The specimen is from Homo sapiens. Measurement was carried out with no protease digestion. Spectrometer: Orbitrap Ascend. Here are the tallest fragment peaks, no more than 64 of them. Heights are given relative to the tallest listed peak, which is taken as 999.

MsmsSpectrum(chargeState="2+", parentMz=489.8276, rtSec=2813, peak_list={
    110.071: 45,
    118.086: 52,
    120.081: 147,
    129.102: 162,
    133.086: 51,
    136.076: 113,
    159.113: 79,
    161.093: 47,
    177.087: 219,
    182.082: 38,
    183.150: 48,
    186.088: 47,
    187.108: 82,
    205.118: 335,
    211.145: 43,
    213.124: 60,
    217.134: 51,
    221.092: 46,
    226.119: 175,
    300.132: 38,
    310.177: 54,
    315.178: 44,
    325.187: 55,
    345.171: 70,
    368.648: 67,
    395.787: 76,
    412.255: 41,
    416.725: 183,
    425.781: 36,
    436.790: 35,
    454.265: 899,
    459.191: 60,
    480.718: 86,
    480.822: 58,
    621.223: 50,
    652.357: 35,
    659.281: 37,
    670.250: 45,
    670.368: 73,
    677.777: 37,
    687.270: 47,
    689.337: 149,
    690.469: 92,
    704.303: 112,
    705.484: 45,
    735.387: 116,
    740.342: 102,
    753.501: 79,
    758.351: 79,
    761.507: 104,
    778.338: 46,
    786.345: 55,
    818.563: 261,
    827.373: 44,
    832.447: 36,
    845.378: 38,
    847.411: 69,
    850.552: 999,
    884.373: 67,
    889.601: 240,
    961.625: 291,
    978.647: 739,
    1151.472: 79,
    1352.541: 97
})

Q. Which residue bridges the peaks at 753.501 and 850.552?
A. The spacing comes out at 97.051. That corresponds to proline (P), residue mass 97.053.

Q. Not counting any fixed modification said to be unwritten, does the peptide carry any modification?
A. No, there is none to report.

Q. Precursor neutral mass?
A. 977.641 Da, obtained as 2 × (m/z − 1.00728).

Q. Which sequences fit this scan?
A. KPLRPILAA
ID confidence: confident

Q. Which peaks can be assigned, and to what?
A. 161.093 y2, 425.781 y8++, 436.790 b8-NH3++, 480.822 parent-H2O++, 690.469 internal PLRPIL, 705.484 b6, 753.501 y7, 818.563 b7, 850.552 y8, 889.601 b8, 978.647 parent

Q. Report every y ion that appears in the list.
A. y2, y7 and y8.